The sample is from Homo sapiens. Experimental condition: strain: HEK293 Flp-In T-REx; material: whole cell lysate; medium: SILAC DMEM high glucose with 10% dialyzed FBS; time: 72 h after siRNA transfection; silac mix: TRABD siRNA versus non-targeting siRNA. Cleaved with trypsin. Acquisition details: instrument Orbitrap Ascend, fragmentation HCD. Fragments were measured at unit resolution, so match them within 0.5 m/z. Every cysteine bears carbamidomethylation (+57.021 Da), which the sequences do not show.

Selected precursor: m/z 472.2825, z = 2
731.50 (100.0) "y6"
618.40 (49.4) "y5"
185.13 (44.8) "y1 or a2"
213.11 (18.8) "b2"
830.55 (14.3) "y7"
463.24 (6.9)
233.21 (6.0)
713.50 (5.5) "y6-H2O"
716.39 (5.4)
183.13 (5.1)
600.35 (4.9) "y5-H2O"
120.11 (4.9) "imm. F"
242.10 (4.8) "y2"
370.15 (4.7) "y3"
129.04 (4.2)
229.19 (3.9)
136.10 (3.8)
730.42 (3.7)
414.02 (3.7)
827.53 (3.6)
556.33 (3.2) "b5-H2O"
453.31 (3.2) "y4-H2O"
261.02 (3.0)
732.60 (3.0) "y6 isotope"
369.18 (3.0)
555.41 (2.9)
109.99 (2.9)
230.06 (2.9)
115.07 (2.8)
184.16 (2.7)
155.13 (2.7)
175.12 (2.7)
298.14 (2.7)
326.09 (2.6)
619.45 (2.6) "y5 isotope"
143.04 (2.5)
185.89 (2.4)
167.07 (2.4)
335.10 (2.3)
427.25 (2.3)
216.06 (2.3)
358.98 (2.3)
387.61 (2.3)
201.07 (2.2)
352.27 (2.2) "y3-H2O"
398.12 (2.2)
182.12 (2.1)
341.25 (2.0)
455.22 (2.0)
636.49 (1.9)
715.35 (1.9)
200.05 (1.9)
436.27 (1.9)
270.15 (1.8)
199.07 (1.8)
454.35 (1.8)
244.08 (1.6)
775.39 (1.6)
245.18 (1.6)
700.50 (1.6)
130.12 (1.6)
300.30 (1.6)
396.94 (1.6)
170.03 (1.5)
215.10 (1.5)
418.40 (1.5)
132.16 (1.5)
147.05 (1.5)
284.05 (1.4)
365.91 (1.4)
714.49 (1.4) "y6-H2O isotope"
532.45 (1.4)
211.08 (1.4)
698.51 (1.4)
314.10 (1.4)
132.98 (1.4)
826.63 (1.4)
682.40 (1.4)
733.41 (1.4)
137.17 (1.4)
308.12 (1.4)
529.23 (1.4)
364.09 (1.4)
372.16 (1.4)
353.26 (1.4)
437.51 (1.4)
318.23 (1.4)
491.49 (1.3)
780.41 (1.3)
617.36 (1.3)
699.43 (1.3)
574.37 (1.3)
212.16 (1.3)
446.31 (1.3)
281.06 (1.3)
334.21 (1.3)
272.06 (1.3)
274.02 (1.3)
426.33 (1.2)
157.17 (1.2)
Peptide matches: {"IVIFTQGR[Label:13C(6)15N(4)]": "99%"}
Theoretical neutral mass: 942.5526 Da
Error: -2.3 ppm
Bonds covered: 5 of 7
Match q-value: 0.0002
Protein match: Adenosine kinase (ADK, P55263)
Location: 278-285
Protein's organism: Homo sapiens
Observed mass: 942.550 Da
Residues whose order the peaks leave open: F4-T5, G7-R8